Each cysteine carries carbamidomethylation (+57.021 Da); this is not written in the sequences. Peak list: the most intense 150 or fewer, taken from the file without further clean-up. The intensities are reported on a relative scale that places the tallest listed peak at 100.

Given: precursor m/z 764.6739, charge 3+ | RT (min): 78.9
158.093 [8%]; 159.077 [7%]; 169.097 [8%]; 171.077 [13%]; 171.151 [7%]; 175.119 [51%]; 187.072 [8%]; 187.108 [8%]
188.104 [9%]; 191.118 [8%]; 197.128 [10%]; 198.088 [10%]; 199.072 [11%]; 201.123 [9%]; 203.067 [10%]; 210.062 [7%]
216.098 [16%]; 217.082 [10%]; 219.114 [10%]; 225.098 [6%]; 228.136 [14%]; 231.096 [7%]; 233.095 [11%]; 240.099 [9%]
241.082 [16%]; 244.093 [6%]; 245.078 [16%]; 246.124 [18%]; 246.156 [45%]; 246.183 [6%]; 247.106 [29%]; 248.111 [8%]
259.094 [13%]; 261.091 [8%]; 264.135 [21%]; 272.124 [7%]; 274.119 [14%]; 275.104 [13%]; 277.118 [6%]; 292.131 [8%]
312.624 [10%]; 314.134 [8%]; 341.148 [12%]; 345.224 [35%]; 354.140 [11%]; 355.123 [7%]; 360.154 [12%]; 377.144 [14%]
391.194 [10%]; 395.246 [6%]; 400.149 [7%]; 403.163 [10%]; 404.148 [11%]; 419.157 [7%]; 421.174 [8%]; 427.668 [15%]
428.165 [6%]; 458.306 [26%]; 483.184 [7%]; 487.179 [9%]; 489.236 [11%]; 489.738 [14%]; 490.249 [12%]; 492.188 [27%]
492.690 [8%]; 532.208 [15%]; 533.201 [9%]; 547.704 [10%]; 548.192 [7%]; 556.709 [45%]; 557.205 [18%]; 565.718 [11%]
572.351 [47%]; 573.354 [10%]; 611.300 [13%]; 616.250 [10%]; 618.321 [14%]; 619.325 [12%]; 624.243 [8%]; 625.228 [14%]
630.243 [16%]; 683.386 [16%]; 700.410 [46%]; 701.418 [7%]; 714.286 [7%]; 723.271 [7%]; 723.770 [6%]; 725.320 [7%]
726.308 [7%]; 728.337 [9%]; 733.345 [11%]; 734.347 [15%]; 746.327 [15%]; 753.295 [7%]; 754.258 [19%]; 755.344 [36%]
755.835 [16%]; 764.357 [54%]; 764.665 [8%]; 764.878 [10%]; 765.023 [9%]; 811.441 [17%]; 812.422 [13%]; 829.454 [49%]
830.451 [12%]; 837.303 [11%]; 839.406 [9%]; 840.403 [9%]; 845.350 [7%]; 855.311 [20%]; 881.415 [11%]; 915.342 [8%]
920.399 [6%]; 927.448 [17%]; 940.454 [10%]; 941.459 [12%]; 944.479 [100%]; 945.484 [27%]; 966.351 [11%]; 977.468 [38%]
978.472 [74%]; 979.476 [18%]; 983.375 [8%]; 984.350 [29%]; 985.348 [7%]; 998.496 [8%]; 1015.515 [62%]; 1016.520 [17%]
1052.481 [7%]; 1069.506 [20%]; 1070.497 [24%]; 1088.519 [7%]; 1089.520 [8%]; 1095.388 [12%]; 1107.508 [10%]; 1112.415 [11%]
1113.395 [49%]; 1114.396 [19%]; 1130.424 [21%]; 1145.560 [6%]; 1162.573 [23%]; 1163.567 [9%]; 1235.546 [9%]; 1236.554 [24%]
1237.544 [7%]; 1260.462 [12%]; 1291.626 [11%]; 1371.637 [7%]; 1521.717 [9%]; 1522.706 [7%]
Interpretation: QSSDSHETEEFADEQNLVAR
Est. probability: 0.99
Elemental formula: C93H142N28O40 | Error: +2.6 ppm | Order not shown by the fragments: Q1-S2, S3-E7, T8-E9
Peak labels:
ion	m/z
y1	175.12
y2	246.16
y3	345.22
y4	458.31
y5	572.35
y6	700.41
y7	829.45
y8	944.48
y9	1015.52
y11	1291.63
y13	1521.72
b2	216.10
b10	1130.42
b10^2+	565.72
y1-NH3	158.09
y6-NH3	683.39
y7-H2O	811.44
y7-NH3	812.42
y8-NH3	927.45
y9-NH3	998.50
y10-NH3	1145.56
b2-H2O	198.09
b2-NH3	199.07
b4-H2O	400.15
b5-H2O	487.18
b6-H2O	624.24
b6-H2O^2+	312.62
b7-NH3	754.26
b7-H2O^2+	377.14
b8-NH3	855.31
b8-H2O^2+	427.67
b9-H2O	983.38
b9-NH3	984.35
b9-H2O^2+	492.19
b10-H2O	1112.42
b10-NH3	1113.40
b10-H2O^2+	556.71
b11-NH3	1260.46
b11-H2O^2+	630.24
b13-H2O^2+	723.27
a2	188.10
internal AD-CO	159.08
internal AD	187.07
internal FA-CO	191.12
internal SD	203.07
internal DE-CO	217.08
internal FA	219.11
internal SH	225.10
internal NL	228.14
internal ET	231.10
internal EE-H2O	241.08
internal DE	245.08
internal EE	259.09
internal EF	277.12
internal SHE	354.14
b8-H2O^2+ 13C	428.17
b9-H2O^2+ 13C	492.69
b10-H2O^2+ 13C	557.21
y5 13C	573.35
y6 13C	701.42
b13-H2O^2+ 13C	723.77
y7 13C	830.45
y8 13C	945.48
b9-NH3 13C	985.35
y9 13C	1016.52
b10-NH3 13C	1114.40

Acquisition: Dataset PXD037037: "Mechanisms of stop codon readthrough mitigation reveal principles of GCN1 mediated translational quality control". The study covers Caenorhabditis elegans and Homo sapiens. Proteins were proteolysed with trypsin. MS2 spectra: HCD, acquired on Q Exactive HF.